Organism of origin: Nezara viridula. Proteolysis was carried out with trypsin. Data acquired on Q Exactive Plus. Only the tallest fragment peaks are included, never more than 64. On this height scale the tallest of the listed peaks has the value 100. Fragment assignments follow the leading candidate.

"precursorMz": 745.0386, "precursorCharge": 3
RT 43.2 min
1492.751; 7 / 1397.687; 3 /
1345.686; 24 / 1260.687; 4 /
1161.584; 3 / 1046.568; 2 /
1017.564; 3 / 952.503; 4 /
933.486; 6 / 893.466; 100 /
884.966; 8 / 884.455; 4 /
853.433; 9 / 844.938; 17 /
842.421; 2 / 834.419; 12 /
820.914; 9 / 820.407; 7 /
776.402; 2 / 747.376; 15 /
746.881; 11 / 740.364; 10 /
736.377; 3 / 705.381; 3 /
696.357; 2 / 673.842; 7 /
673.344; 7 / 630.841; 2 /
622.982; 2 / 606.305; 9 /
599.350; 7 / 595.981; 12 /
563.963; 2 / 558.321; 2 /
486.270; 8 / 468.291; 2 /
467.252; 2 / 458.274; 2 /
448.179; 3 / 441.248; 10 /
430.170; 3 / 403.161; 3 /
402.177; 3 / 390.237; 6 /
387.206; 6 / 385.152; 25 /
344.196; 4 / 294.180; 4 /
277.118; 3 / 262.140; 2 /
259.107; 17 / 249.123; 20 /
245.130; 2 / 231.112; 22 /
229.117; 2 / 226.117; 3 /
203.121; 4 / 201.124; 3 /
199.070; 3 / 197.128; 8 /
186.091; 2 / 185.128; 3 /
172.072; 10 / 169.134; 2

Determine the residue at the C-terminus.
Lysine (K)

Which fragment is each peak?
169.13: internal-PV-CO, 172.07: internal-GN, 197.13: internal-PV, 201.12: internal-VT, 229.12: internal-DI, 245.13: internal-FP, 249.12: a2, 259.11: b2-H2O, 262.14: y2, 277.12: b2, 294.18: internal-PPV, 344.20: internal-PVF, 390.24: y3, 430.17: b4-H2O, 441.25: internal-PPVF, 448.18: b4, 467.25: y8 2+, 606.31: y5, 673.34: y12 2+, 673.84: y12 2+ M+1, 705.38: y6, 746.88: y13 2+, 747.38: y13 2+ M+1, 834.42: y7, 844.94: y15 2+, 884.46: y16-H2O 2+, 884.97: y16-NH3 2+, 893.47: y16 2+, 933.49: y8, 1046.57: y9, 1161.58: y10, 1345.69: y12, 1492.75: y13

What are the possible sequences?
EFGNPPVFPSDIVEVTDKDK (99%)

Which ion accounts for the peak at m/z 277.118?
The peak at m/z 277.118 is b2: the first 2 residues (EF), charge 1+.